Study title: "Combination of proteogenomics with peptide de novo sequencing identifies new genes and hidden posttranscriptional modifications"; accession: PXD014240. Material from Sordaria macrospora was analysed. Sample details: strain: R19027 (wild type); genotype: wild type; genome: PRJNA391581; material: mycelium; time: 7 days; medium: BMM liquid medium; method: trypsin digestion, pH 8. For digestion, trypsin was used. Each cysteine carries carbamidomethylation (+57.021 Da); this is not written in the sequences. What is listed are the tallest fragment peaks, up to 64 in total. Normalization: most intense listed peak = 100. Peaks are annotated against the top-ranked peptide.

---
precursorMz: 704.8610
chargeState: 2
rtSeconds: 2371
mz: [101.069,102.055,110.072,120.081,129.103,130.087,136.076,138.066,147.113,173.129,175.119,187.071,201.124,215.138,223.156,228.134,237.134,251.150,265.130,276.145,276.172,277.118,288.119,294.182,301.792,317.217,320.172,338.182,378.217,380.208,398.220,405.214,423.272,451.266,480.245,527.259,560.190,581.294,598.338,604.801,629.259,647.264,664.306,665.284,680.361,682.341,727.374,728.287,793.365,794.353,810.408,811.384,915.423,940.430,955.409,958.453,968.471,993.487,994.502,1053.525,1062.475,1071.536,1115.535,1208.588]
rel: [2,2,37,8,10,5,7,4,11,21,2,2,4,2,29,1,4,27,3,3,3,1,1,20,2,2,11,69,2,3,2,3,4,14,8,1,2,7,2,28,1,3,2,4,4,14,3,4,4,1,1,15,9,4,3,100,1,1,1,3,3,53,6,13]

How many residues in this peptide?
It has 12 residues.

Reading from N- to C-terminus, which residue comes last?
It is lysine (K).

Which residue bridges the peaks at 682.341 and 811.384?
They sit 129.043 apart, and that matches glutamate (E) (residue mass 129.043).

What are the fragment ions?
102.055  imm E
110.072  imm H
120.081  imm F
129.103  y1-H2O+
130.087  y1-NH3+
147.113  y1+
173.129  a2+
187.071  internal GE
201.124  b2+
223.156  internal HI-CO
237.134  internal VH
251.150  internal HI
276.172  y2-H2O+
277.118  internal FE
288.119  internal TGE
294.182  y2+
320.172  b3-H2O+
338.182  b3+
398.220  internal HIF
405.214  y3-H2O+
423.272  a4+
451.266  b4+
480.245  y4+
527.259  internal HIFE
581.294  y5+
598.338  b5+
604.801  y10++
682.341  y6+
727.374  b6+
794.353  y7-NH3+
810.408  b7-H2O+
811.384  y7+
958.453  y8+
1053.525  y9-H2O+
1071.536  y9+
1115.535  b10+
1208.588  y10+

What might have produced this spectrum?
TVHIFETTGEFK
Certainty: 0.99

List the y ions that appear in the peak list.
y1, y2, y4, y5, y6, y7, y8, y9 and y10.

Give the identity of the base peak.
At m/z 958.453 the ion is y8+, which denotes the last 8 residues (FETTGEFK), charge 1+.

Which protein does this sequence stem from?
Thioredoxin domain-containing protein (SMACR_04684, A0A8S8ZNI7), residues 39 to 50.